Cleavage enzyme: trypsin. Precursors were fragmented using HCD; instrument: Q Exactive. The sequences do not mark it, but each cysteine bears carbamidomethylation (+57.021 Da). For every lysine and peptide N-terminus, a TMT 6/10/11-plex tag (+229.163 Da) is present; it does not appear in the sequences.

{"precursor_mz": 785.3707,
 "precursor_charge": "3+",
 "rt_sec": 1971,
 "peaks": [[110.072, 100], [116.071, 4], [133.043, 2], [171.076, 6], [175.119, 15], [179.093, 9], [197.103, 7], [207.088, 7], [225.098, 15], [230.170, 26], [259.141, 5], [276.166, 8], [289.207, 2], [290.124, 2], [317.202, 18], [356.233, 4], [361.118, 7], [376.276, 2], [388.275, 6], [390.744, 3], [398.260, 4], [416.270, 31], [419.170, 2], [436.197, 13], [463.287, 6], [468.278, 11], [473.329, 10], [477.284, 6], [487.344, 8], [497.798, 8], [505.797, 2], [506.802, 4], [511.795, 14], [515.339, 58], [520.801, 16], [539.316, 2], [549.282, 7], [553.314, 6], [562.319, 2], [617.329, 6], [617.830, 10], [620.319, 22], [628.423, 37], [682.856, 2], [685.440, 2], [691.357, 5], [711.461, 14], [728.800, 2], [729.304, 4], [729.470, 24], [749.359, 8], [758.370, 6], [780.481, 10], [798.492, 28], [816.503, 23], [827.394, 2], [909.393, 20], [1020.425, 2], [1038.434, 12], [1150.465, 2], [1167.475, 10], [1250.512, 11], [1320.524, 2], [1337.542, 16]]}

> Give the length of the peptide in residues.
18 residues in total.

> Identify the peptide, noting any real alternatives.
SVVLTSHSM(ox)EECEALCTR (0.99)

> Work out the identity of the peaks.
y_1 (175.12), y_2 (276.17), y_3 (436.20), y_4 (549.28), y_5 (620.32), y_6 (749.36), y_7 (909.39), y_8 (1038.43), y_9 (1167.48), b_1 (317.20), b_2 (416.27), b_3 (515.34), b_4 (628.42), b_5 (729.47), b_6 (816.50), b_7 2+ (477.28), b_8 2+ (520.80), y_2-NH3 (259.14), y_3-NH3 (419.17), y_8-H2O (1020.43), y_10-CH4SO (1250.51), y_11-CH4SO (1337.54), b_2-H2O (398.26), b_5-H2O (711.46), b_6-H2O (798.49), b_7-H2O 2+ (468.28), b_8-H2O 2+ (511.80), a_1 (289.21), a_2 (388.28), a_3 (487.34), SH-CO internal (197.10), SH-H2O internal (207.09), SH internal (225.10), CEA internal (361.12), H immonium (110.07), C(cam) immonium (133.04), whole tag (230.17)

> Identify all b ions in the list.
b1, b2, b3, b4, b5, b6, b7 and b8.

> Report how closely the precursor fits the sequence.
Taking 785.3711 as the calculated m/z, the error equals -0.5 ppm.